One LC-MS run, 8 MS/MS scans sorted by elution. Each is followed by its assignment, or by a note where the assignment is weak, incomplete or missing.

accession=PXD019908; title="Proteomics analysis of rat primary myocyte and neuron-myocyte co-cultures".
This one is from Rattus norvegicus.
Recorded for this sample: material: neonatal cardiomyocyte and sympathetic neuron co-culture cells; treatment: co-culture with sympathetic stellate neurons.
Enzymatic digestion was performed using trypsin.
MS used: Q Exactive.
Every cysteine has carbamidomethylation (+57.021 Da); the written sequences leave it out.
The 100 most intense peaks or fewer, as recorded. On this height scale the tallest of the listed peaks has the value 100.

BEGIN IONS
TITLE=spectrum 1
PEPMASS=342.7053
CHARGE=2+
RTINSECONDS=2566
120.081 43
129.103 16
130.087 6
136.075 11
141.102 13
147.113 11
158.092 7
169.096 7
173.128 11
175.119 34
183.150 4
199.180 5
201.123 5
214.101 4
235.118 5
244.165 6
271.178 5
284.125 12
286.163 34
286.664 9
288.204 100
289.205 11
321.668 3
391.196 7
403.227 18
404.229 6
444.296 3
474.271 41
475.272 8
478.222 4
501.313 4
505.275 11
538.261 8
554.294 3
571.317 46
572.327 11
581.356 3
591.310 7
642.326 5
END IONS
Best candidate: unassigned
Observed mass: 683.396 Da

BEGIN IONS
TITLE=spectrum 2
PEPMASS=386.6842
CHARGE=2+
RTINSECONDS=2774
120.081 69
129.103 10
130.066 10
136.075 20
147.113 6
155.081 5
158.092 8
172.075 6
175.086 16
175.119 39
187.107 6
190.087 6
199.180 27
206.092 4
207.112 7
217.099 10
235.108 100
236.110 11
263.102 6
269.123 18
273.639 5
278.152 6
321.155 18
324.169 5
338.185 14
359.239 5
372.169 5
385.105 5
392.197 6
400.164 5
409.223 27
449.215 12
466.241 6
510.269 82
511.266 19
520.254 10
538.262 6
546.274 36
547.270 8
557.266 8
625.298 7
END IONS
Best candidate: no reliable match
Observed mass: 771.354 Da

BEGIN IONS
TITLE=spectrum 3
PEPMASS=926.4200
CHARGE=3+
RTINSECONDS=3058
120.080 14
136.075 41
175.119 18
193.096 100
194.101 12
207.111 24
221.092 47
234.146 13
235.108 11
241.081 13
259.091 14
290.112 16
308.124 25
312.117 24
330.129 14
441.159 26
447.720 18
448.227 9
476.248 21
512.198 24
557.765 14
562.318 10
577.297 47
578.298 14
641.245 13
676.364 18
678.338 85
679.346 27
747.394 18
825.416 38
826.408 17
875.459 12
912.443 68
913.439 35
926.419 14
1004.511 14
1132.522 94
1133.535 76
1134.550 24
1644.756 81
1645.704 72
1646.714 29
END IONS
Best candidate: no peptide assigned
Observed mass: 2776.238 Da

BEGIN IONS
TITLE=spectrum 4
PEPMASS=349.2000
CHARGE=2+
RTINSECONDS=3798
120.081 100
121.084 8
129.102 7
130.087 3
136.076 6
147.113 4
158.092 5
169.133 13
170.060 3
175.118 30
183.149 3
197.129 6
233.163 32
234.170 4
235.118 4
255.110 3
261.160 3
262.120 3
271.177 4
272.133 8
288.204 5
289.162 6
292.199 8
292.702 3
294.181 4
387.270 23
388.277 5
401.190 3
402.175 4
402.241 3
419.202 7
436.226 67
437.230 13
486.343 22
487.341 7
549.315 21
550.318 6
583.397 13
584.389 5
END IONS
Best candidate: none found
Observed mass: 696.385 Da

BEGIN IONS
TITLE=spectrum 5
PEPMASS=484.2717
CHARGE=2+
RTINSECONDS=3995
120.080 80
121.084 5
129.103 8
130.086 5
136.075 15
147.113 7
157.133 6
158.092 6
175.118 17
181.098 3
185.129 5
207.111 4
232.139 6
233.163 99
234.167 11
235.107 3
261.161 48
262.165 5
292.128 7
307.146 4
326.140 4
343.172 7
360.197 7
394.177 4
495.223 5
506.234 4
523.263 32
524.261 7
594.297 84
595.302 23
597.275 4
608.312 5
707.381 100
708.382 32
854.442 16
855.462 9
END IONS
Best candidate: no confident match
Observed mass: 966.529 Da

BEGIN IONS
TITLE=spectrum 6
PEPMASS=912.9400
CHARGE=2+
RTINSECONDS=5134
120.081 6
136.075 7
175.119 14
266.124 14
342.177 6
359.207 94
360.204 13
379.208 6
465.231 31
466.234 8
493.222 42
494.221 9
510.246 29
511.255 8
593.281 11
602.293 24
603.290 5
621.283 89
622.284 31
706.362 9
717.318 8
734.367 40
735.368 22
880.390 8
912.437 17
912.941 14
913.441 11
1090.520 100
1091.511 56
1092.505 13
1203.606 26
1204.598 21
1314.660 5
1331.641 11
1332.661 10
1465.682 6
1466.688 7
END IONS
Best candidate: none found
Observed mass: 1823.865 Da

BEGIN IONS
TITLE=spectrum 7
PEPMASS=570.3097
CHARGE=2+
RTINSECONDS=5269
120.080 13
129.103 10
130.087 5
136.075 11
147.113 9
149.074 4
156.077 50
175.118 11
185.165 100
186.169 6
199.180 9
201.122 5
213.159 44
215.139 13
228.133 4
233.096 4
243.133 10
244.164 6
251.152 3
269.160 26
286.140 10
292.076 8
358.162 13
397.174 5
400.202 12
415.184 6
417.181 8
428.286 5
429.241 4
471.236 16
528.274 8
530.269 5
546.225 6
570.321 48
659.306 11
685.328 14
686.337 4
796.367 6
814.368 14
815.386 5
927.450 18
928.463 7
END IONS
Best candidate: no peptide assigned
Observed mass: 1138.605 Da

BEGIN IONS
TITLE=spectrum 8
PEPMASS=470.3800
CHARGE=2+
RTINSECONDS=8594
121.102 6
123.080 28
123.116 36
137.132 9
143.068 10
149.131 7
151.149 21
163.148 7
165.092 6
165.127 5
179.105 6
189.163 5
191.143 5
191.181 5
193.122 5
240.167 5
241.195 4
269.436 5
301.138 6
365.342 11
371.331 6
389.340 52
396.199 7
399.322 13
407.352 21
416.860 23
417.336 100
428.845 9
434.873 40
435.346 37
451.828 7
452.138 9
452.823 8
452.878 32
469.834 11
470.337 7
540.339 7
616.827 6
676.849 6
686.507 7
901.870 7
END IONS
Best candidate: no reliable match
Observed mass: 938.745 Da